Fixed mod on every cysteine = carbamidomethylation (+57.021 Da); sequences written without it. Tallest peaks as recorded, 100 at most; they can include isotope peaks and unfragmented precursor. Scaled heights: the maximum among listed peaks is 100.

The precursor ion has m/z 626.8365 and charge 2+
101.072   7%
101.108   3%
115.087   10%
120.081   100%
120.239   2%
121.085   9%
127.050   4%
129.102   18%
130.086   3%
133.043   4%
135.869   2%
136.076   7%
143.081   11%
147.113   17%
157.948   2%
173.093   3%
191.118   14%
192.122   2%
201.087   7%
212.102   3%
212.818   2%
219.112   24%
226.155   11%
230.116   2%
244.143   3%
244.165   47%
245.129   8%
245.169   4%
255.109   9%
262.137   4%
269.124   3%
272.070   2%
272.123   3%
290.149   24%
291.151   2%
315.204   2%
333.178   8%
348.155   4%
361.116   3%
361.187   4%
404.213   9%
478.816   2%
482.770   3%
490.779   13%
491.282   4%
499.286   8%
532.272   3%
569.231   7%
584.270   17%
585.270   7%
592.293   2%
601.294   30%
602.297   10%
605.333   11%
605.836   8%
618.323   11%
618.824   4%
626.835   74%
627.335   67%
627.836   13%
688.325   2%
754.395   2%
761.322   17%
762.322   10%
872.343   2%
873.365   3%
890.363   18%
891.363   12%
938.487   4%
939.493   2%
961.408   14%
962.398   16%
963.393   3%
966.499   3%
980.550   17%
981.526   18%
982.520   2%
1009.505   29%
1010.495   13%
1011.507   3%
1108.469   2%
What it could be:
1) (carb)-TQPVREPSAPK (0.90)
Chemical formula: C53H89N17O18 | Monoisotopic mass: 1251.6571 Da | Mass error: +1.0 ppm | Backbone bonds with an ion: 5 of 10 | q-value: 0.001 | Stretches of unproven order: T1-Q2, P3-E6, P7-S8
Fragment annotation: 101.072 immonium Q; 101.108 immonium K; 129.102 y(1)-H2O+; 130.086 y(1)-NH3+; 147.113 y(1)+; 226.155 y(2)-H2O+; 244.165 y(2)+; 245.129 a(2)+; 245.169 y(2)+ 13C; 255.109 b(2)-H2O+; 315.204 y(3)+; 490.779 y(9)++; 491.282 y(9)++ 13C; 499.286 y(5)+; 618.323 p-NH3++; 618.824 p-NH3++ 13C; 626.835 p++; 627.335 p++ 13C; 627.836 p++ 13C2; 754.395 b(6)+; 980.550 y(9)+; 1009.505 b(9)+

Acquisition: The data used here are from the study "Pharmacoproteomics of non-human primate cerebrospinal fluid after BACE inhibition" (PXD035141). The sample was taken from Macaca mulatta. Recorded for this sample: material: cerebrospinal fluid. Enzyme: trypsin. Measured on Q Exactive (HCD).